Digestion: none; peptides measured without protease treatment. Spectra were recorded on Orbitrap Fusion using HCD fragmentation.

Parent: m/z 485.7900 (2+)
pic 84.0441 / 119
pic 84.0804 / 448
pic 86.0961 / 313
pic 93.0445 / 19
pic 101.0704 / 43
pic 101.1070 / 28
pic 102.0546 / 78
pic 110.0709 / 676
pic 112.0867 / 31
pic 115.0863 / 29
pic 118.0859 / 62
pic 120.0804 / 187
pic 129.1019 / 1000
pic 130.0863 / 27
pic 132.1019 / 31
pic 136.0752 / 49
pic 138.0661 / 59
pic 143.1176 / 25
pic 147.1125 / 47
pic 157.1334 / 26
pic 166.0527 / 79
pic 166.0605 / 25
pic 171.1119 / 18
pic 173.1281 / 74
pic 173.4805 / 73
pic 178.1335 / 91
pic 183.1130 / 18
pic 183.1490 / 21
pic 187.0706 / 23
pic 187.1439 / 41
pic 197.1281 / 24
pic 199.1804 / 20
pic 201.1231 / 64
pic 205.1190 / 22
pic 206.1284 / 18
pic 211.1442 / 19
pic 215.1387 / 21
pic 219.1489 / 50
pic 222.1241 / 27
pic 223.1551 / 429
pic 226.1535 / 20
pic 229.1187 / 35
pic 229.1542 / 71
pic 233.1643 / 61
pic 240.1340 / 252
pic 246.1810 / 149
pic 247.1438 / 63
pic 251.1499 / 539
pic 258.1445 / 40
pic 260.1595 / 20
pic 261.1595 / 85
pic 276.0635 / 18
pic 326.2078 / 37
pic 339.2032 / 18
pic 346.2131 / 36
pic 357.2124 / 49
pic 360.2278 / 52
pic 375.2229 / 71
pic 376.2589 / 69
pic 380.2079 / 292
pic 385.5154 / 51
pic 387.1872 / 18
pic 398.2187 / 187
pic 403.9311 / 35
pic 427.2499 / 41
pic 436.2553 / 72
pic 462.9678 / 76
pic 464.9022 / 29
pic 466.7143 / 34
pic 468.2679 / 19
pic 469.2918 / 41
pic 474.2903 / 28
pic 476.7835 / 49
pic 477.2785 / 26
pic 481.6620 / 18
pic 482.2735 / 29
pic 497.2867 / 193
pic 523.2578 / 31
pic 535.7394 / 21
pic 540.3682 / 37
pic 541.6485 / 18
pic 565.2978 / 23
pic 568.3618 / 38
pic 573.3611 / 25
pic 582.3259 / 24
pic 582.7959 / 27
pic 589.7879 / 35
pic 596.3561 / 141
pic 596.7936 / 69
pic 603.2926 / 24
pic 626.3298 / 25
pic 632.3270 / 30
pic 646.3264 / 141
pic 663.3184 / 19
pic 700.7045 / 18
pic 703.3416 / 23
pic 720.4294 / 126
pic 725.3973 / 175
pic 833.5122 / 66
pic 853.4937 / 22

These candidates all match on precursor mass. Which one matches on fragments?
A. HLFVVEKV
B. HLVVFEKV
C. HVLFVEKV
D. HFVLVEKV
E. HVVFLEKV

Best fit: A

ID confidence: confident
Explained peaks: y1 +V = 118.0859; y2 +K = 246.1810; y3 +E = 375.2229; y4 +V = 474.2903; y5 +V = 573.3611; y6 +F = 720.4294; y7 +L = 833.5122; b2 +HL = 251.1499; b3 +F = 398.2187; b4 +V = 497.2867; b5 +V = 596.3561; b6 +E = 725.3973; b7 +K = 853.4937; b7++ = 427.2499; y2-NH3 = 229.1542; y3-H2O = 357.2124; b3-H2O = 380.2079; a2 = 223.1551; a4 = 469.2918; a5 = 568.3618; p-H2O++ = 476.7835; p-NH3++ = 477.2785; internal VE-CO = 201.1231; internal FV-CO = 219.1489; internal VE = 229.1187; internal LF-CO = 233.1643; internal EK-H2O = 240.1340; internal FV = 247.1438; internal EK = 258.1445; internal LF = 261.1595; internal FVV = 346.2131; internal LFV = 360.2278; immonium E-H2O = 84.0441; immonium K-NH3 = 84.0804; immonium L/I = 86.0961; immonium K = 101.1070; immonium E = 102.0546; immonium H = 110.0709; immonium F = 120.0804